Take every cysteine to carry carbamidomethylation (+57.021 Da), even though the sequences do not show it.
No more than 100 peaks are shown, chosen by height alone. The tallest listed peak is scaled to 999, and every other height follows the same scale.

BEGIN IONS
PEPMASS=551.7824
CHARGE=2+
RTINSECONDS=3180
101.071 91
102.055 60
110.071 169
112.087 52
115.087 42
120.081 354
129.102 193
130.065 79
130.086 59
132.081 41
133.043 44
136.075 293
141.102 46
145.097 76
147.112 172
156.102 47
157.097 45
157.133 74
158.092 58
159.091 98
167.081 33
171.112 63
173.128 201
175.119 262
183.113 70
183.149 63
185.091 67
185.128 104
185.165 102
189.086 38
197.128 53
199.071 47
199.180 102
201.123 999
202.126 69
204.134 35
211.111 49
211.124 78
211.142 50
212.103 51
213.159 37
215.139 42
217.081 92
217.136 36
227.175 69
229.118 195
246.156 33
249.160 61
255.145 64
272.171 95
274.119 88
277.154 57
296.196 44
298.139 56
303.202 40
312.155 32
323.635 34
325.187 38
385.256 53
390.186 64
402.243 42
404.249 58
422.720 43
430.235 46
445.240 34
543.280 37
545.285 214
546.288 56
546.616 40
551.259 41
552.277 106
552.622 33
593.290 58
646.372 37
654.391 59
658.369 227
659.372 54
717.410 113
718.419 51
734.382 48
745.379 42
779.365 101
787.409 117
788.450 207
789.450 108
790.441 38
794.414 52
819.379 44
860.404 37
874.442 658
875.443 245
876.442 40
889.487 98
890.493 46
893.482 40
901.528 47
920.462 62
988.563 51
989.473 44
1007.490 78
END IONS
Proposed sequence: DISELCLPR, firm, 99%
Modified residues: only the fixed ones; Theoretical neutral mass: 1101.5488 Da; Precursor mass error: +1.3 ppm; Matched intensity: 38%; Source protein: E2 NEDD8-conjugating enzyme (LOC116306957, A0A6P8IZI9); Location: 34-42; Residues the ladder does not order: D1-I2
Fragment annotation:
immonium E 102.055
immonium R-NH3 112.087
immonium C(cam) 133.043
y1-NH3 158.092
y1 175.119
a2 201.123
a2 iso1 202.126
b2 229.118
y2-NH3 255.145
y2 272.171
b3-H2O 298.139
y3 385.256
y4 545.285
y4 iso1 546.288
y5 658.369
y5 iso1 659.372
y6 787.409
y7 874.442
y7 iso1 875.443
y7 iso2 876.442

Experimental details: The sample comes from Actinia fragacea. Experimental condition: material: nematocysts; extract: SDT buffer protein extract, trypsin digest. Enzyme used for proteolysis: trypsin. Recorded on Q Exactive HF.